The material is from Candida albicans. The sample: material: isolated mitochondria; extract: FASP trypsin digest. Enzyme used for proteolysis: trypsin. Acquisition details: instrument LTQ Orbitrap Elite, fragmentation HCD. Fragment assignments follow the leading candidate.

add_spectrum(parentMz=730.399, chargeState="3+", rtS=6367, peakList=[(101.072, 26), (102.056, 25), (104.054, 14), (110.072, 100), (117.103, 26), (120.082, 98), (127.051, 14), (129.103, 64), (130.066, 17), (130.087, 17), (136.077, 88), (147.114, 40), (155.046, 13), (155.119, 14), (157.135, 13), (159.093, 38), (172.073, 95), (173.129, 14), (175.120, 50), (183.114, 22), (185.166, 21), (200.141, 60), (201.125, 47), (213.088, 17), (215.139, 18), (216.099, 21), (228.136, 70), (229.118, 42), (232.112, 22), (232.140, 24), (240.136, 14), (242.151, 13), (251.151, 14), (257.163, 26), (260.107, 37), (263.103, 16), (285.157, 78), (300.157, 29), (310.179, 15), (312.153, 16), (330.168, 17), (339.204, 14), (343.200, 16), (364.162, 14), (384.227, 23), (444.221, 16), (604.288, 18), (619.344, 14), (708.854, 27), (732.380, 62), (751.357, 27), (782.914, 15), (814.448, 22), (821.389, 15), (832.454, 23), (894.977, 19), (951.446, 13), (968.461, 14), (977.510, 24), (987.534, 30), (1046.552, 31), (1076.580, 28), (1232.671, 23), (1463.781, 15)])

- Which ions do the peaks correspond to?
  y1+ +K 147.114; y8+ 987.534; y10++ +HI 619.344; y12+ +PE 1463.781; y13++ +T 782.914; b2+ +GN 172.073; b3+ +I 285.157; b4+ +V 384.227; b15++ 832.454; y1-H2O+ 129.103; y1-NH3+ 130.087; y15-NH3++ 894.977; b2-NH3+ 155.046; a3+ 257.163; int(QLT) 343.200; int(PEH) 364.162; imm Q 101.072; imm E 102.056; imm H 110.072; imm F 120.082

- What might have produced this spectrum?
  GNIVQLTPEHISFLNEHLK
Confidence: confident, 99%

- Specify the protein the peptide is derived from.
  phosphoadenylyl-sulfate reductase (thioredoxin) (MET16, Q5A0Z0), residues 2 to 20.

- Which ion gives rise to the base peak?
  m/z 110.072: imm H, the immonium ion of histidine.

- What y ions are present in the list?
  y1, y8, y10, y12 and y13.